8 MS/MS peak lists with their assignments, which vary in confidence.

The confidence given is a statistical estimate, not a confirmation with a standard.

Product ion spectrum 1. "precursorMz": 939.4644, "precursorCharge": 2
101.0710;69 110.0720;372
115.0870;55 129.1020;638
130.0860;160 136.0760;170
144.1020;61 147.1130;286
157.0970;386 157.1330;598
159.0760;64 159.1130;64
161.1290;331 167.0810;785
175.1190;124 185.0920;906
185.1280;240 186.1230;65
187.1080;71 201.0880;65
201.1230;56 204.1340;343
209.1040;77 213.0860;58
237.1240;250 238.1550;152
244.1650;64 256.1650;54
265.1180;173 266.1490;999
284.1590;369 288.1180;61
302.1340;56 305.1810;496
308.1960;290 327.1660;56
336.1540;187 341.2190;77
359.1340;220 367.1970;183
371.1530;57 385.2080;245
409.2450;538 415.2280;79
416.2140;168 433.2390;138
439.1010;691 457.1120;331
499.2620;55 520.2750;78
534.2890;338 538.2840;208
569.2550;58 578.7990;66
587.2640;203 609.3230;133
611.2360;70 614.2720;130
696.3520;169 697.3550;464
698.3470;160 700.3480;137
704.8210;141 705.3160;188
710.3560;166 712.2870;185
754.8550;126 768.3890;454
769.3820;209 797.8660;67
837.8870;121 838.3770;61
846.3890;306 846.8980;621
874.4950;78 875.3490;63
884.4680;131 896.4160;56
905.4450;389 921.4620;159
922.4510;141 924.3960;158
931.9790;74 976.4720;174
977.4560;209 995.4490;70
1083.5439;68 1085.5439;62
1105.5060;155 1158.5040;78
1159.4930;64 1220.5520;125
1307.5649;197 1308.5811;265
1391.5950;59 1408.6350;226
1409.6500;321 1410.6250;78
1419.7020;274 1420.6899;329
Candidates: {"ALPSVTSDEAHAYTQTGK at M+2": "99%"}
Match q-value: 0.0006 | Protein's organism: Neurospora crassa
Identified fragments:
- Q immonium, 101.0710
- H immonium, 110.0720
- y1-H2O, 129.1020
- y1-NH3, 130.0860
- Y immonium, 136.0760
- y1, 147.1130
- a2, 157.1330
- b2, 185.1280
- y2-H2O, 186.1230
- y2-NH3, 187.1080
- y2, 204.1340
- int(PSV-H2O), 266.1490
- int(PSV), 284.1590
- y3, 305.1810
- int(AYT), 336.1540
- int(PSVT), 385.2080
- y4-H2O, 415.2280
- y4-NH3, 416.2140
- y4, 433.2390
- y5, 534.2890
- int(PSVTSD), 587.2640
- y6, 697.3550
- y13(2+), 704.8210
- y7, 768.3890
- y15(2+), 797.8660
- y16-NH3(2+), 837.8870
- y16(2+), 846.3890
- y16(2+)+i, 846.8980
- y8, 905.4450
- y9, 976.4720
- y10, 1105.5060
- y11, 1220.5520
- y12, 1307.5649
- y13-NH3, 1391.5950
- y13, 1408.6350
- y13+i, 1409.6500

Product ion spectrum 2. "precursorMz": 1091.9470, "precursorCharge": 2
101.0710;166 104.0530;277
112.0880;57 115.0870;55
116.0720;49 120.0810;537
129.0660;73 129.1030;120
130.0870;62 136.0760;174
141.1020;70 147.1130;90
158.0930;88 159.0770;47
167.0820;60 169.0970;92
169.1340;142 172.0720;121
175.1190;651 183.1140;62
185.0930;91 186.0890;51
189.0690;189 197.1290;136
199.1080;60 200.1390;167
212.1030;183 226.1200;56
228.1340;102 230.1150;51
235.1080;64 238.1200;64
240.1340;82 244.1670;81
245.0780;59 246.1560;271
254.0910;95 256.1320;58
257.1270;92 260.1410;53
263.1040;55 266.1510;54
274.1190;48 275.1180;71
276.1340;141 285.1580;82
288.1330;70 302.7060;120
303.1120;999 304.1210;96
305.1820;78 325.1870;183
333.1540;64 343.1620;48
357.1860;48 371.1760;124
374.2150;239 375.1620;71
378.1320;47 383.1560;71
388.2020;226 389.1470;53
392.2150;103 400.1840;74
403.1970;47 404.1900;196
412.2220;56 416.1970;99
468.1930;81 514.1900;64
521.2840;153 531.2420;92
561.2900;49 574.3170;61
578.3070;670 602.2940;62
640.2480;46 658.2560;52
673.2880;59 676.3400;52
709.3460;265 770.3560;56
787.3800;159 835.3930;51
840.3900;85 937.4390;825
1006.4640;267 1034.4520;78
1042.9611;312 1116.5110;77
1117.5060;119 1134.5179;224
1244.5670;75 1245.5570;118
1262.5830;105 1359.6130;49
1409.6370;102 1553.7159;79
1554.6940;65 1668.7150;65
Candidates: {"MGNIDGSFQQS[Phospho]PMMGFQAR at M+1": "99%"}
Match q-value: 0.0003 | Protein's organism: Neurospora crassa
Identified fragments:
- Q immonium, 101.0710
- M immonium, 104.0530
- R-NH3 immonium, 112.0880
- F immonium, 120.0810
- y1-NH3, 158.0930
- int(GN), 172.0720
- y1, 175.1190
- b2, 189.0690
- int(NI-CO), 200.1390
- int(NI), 228.1340
- int(SF), 235.1080
- y2, 246.1560
- int(QQ), 257.1270
- a3, 275.1180
- int(FQ), 276.1340
- int(GNI), 285.1580
- b3, 303.1120
- int(GFQ), 333.1540
- int(NID), 343.1620
- y3-NH3, 357.1860
- y3, 374.2150
- a4, 388.2020
- int(GNID), 400.1840
- int(FQQ), 404.1900
- b4, 416.1970
- y4, 521.2840
- y5, 578.3070
- b7-NH3, 658.2560
- y6, 709.3460
- y7, 840.3900
- y8, 937.4390
- y9-H3PO4, 1006.4640
- y10-H3PO4, 1134.5179
- y11-H3PO4, 1262.5830
- y12-H3PO4, 1409.6370
- y15-H3PO4, 1668.7150

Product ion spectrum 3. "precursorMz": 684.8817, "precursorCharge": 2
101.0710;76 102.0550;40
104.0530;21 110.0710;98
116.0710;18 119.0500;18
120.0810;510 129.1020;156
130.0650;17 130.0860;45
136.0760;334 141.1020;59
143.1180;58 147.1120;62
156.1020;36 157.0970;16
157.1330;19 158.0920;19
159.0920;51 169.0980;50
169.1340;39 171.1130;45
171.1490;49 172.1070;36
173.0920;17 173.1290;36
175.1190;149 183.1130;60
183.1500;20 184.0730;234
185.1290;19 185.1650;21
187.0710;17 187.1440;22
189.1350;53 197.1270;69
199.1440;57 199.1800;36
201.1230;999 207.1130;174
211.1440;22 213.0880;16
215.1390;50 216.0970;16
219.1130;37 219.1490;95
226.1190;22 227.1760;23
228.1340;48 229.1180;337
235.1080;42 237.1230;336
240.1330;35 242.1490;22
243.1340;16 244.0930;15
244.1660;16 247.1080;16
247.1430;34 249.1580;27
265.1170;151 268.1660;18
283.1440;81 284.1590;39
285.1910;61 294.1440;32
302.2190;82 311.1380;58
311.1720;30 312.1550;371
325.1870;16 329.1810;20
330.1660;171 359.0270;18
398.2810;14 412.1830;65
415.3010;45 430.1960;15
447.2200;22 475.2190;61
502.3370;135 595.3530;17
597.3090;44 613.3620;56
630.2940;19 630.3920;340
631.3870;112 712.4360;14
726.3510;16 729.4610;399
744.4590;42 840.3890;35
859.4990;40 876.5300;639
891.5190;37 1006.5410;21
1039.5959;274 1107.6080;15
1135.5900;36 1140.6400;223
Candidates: {"DITYFVQSLLR[Methyl]": "85%"}
Precursor mass error: +2.9 ppm | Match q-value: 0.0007 | Protein's organism: Neurospora crassa
Identified fragments:
- Q immonium, 101.0710
- F immonium, 120.0810
- Y immonium, 136.0760
- y1-NH3, 172.1070
- int(IT-CO), 187.1440
- y1, 189.1350
- int(IT-H2O), 197.1270
- int(LL-CO), 199.1800
- a2, 201.1230
- int(IT), 215.1390
- int(QS), 216.0970
- int(FV-CO), 219.1490
- int(LL), 227.1760
- int(VQ), 228.1340
- b2, 229.1180
- int(TY-CO), 237.1230
- int(TY-H2O), 247.1080
- int(FV), 247.1430
- int(TY), 265.1170
- int(YF-CO), 283.1440
- y2-NH3, 285.1910
- y2, 302.2190
- int(YF), 311.1380
- int(QSL-H2O), 311.1720
- b3-H2O, 312.1550
- int(QSL), 329.1810
- b3, 330.1660
- y3, 415.3010
- b4-H2O, 475.2190
- y4, 502.3370
- y5-NH3, 613.3620
- y5, 630.3920
- y6-NH3, 712.4360
- y6, 729.4610
- y7-NH3, 859.4990
- y7, 876.5300
- y8, 1039.5959
- y9, 1140.6400

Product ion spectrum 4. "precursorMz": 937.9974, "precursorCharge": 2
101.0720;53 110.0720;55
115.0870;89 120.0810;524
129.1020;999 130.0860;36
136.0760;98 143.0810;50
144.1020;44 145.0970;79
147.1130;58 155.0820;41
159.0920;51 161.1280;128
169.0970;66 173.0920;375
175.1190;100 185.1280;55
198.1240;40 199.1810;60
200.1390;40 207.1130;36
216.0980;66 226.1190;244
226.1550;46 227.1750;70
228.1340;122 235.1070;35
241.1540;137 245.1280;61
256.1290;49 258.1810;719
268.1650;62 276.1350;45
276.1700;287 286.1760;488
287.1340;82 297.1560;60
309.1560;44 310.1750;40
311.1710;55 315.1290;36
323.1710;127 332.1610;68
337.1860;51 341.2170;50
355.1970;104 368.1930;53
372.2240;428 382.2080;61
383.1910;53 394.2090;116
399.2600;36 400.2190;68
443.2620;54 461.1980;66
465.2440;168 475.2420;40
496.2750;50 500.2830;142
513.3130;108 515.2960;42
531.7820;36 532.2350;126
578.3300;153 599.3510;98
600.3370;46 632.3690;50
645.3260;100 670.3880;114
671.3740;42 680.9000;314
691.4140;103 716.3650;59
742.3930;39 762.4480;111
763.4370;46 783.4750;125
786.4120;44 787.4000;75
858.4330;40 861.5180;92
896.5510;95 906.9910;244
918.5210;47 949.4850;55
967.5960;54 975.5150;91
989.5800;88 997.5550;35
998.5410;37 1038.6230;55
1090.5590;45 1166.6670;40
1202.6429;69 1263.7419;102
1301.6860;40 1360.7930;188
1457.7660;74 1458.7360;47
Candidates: no peptide assigned

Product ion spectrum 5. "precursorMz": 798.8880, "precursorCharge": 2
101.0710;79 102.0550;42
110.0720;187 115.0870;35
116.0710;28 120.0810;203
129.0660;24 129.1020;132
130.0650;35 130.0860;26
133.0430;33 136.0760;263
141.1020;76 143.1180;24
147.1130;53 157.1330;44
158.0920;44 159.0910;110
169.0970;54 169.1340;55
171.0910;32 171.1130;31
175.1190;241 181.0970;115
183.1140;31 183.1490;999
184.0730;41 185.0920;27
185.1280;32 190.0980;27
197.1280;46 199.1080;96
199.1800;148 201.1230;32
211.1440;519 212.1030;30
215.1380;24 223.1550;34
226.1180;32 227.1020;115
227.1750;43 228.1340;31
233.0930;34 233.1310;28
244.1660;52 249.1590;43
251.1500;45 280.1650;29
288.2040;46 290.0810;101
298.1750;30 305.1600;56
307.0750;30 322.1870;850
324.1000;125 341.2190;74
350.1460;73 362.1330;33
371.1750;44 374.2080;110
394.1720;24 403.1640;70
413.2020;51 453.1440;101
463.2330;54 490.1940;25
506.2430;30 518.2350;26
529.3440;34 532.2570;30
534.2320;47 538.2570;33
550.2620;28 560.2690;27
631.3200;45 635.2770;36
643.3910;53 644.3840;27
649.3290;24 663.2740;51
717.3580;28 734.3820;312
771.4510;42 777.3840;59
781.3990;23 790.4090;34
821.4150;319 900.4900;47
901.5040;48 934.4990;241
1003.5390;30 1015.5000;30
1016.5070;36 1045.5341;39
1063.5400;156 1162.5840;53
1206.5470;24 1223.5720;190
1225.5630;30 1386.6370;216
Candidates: {"PIYC[Carbamidomethyl]ELSPVTDFR": "99%"}
Precursor mass error: -2.5 ppm | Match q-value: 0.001 | Protein's organism: Neurospora crassa
Identified fragments:
- E immonium, 102.0550
- F immonium, 120.0810
- C(cam) immonium, 133.0430
- Y immonium, 136.0760
- y1-NH3, 158.0920
- int(PV-CO), 169.1340
- y1, 175.1190
- int(LS-H2O), 183.1140
- a2, 183.1490
- int(SP), 185.0920
- int(PV), 197.1280
- int(LS), 201.1230
- b2, 211.1440
- int(LSP-H2O), 280.1650
- int(C[Carbamidomethyl]E), 290.0810
- int(LSP), 298.1750
- y2-NH3, 305.1600
- y2, 322.1870
- int(YC[Carbamidomethyl]), 324.1000
- b3, 374.2080
- int(C[Carbamidomethyl]EL), 403.1640
- int(PVTD), 413.2020
- int(YC[Carbamidomethyl]E), 453.1440
- int(C[Carbamidomethyl]ELS), 490.1940
- y4, 538.2570
- int(PVTDF), 560.2690
- b5, 663.2740
- y6-NH3, 717.3580
- y6, 734.3820
- y7, 821.4150
- y8, 934.4990
- y9-H2O, 1045.5341
- y9, 1063.5400
- y10-NH3, 1206.5470
- y10, 1223.5720
- y11, 1386.6370

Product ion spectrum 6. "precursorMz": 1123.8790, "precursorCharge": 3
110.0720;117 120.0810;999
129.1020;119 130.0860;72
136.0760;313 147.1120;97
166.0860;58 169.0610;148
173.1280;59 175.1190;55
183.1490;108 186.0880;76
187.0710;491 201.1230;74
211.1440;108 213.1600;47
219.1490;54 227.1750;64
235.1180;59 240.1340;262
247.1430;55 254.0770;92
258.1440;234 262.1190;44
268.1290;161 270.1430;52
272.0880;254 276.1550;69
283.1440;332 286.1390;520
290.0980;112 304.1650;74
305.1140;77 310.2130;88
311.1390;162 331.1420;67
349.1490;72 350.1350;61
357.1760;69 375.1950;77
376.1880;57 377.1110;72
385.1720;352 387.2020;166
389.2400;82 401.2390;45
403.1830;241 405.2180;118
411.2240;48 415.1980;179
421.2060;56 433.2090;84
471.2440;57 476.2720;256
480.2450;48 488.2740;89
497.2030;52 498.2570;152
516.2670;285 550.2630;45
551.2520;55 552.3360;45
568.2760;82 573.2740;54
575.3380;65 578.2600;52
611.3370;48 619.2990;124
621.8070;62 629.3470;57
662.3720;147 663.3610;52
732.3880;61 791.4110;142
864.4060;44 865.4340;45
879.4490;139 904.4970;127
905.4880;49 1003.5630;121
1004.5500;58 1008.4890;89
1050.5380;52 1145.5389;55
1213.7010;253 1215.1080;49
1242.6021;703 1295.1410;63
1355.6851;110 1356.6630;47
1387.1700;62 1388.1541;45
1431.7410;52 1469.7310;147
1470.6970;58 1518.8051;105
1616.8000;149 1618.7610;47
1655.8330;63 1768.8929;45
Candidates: {"EGVFYGQC[Carbamidomethyl]SEIC[Carbamidomethyl]GILHSSMPIVIESVSLEK at M+1": "98%"}
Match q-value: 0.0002 | Protein's organism: Neurospora crassa
Identified fragments:
- H immonium, 110.0720
- F immonium, 120.0810
- y1-H2O, 129.1020
- y1-NH3, 130.0860
- Y immonium, 136.0760
- y1, 147.1120
- b2-H2O, 169.0610
- int(SL-CO), 173.1280
- int(PI-CO), 183.1490
- int(GQ), 186.0880
- b2, 187.0710
- int(SL), 201.1230
- int(PI), 211.1440
- int(IV), 213.1600
- int(VF-CO), 219.1490
- int(IL), 227.1750
- int(VF), 247.1430
- a3, 258.1440
- b3-H2O, 268.1290
- y2, 276.1550
- int(FY-CO), 283.1440
- b3, 286.1390
- int(GVF), 304.1650
- int(PIV), 310.2130
- int(FY), 311.1390
- int(IC[Carbamidomethyl]G), 331.1420
- int(YGQ), 349.1490
- int(C[Carbamidomethyl]SE), 377.1110
- y7-H2O(2+), 387.2020
- y3, 389.2400
- int(ESVS), 403.1830
- b4-H2O, 415.1980
- b4, 433.2090
- y4, 476.2720
- int(PIVIE), 552.3360
- y5, 575.3380
- b5-H2O, 578.2600
- y6, 662.3720
- y7, 791.4110
- y8, 904.4970
- y9, 1003.5630
- y11, 1213.7010
- y25(2+), 1387.1700
- y14, 1518.8051

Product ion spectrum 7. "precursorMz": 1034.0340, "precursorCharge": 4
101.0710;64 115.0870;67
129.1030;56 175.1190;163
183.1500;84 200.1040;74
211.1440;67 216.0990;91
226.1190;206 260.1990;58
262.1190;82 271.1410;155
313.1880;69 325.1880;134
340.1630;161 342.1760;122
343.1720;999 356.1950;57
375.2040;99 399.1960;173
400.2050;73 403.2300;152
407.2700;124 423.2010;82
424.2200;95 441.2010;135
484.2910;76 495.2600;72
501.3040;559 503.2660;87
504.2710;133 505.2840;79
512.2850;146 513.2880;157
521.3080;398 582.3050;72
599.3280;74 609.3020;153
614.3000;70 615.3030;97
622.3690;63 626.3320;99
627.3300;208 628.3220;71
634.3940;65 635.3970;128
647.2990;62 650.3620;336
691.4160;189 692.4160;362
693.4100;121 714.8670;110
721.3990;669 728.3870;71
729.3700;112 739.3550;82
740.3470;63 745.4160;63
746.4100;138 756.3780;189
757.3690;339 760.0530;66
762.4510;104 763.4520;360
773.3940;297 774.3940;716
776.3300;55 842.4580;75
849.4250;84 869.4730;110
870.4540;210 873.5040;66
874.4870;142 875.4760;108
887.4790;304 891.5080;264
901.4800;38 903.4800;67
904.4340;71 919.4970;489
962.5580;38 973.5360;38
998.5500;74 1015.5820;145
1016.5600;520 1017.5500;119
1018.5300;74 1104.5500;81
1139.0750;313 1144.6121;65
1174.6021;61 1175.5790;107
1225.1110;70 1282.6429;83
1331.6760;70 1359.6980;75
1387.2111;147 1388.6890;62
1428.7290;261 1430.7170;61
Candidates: {"RADPPIAPTPQNTPLNTAPISSHAQQPGVASIKEEDLDR at M+1": "95%"}
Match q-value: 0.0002 | Protein's organism: Neurospora crassa
Identified fragments:
- Q immonium, 101.0710
- y1, 175.1190
- int(PLN), 325.1880
- int(PQN), 340.1630
- b3, 343.1720
- y3, 403.2300
- b4-NH3, 423.2010
- int(PTPQ), 424.2200
- a6, 622.3690
- y5, 647.2990
- b6, 650.3620
- y13(2+), 714.8670
- b7, 721.3990
- a9, 891.5080
- b9-H2O, 901.4800
- y7, 904.4340
- b9, 919.4970
- b10-H2O, 998.5500
- b10, 1016.5600
- y9, 1104.5500
- y21(2+), 1139.0750
- b11, 1144.6121
- y22(2+), 1174.6021
- y10, 1175.5790
- y23(2+), 1225.1110
- y12, 1331.6760
- b13, 1359.6980
- y26(2+), 1387.2111
- y13, 1428.7290

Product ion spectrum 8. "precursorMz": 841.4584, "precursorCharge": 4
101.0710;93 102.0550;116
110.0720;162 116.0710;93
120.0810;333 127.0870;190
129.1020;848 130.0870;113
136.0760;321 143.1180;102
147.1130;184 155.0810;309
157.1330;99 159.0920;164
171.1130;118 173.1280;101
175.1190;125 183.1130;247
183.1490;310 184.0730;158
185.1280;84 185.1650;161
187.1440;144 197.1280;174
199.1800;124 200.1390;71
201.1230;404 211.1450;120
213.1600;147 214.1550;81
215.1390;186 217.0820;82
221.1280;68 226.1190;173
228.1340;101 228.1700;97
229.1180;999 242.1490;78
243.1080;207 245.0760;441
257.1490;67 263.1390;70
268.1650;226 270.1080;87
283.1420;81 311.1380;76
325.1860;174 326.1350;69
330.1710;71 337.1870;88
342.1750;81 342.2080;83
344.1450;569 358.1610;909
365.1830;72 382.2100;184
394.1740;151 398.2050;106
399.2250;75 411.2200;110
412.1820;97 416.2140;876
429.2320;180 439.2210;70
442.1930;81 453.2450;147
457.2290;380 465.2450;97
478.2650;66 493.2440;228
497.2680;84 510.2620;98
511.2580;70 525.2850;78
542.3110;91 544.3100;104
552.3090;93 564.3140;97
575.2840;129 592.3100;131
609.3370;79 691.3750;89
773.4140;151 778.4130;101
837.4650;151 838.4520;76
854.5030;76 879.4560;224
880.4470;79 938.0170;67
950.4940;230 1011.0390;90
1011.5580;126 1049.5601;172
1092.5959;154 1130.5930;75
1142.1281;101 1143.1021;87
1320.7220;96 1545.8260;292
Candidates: {"IDEVLGPLNQVYFTVKPQTGIVATSFKPGDK at M+1": "90%", "IDEVLGPLN[Deamidated]QVYFTVKPQTGIVATSFKPGDK": "5%"}
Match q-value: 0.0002 | Protein's organism: Neurospora crassa
Identified fragments under the best match:
- Q immonium, 101.0710
- E immonium, 102.0550
- F immonium, 120.0810
- int(GP-CO), 127.0870
- y1-H2O, 129.1020
- y1-NH3, 130.0870
- Y immonium, 136.0760
- int(LG-CO), 143.1180
- y1, 147.1130
- int(GP), 155.0810
- int(LG), 171.1130
- int(PL-CO), 183.1490
- int(VL-CO), 185.1650
- int(LN-CO), 200.1390
- a2, 201.1230
- int(PL), 211.1450
- int(VL), 213.1600
- int(DE-CO), 217.0820
- int(PQ), 226.1190
- int(LN), 228.1340
- int(VK), 228.1700
- b2, 229.1180
- int(NQ), 243.1080
- int(DE), 245.0760
- int(VY), 263.1390
- int(LGP), 268.1650
- int(PGD), 270.1080
- int(YF-CO), 283.1420
- int(YF), 311.1380
- int(PLN), 325.1860
- int(DEV-H2O), 326.1350
- a3, 330.1710
- y6-H2O(2+), 337.1870
- int(NQV), 342.1750
- int(DEV), 344.1450
- b3, 358.1610
- int(GPLN), 382.2100
- y4-H2O, 398.2050
- int(EVLG), 399.2250
- y4, 416.2140
- a4, 429.2320
- b4-H2O, 439.2210
- int(PLNQ), 453.2450
- b4, 457.2290
- int(PQTGI), 497.2680
- int(VYFT), 511.2580
- y10(2+), 525.2850
- y5, 544.3100
- b5-H2O, 552.3090
- y6, 691.3750
- y15(2+), 773.4140
- y7, 778.4130
- b8, 837.4650
- y8, 879.4560
- y9, 950.4940
- y10, 1049.5601
- y20(2+), 1092.5959
- y21(2+), 1142.1281
- y13, 1320.7220
- y15, 1545.8260

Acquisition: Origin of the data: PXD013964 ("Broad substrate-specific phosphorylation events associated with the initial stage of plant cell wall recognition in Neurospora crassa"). The sample comes from Neurospora crassa. Enzyme: trypsin. Mass spectrometer used: Q Exactive.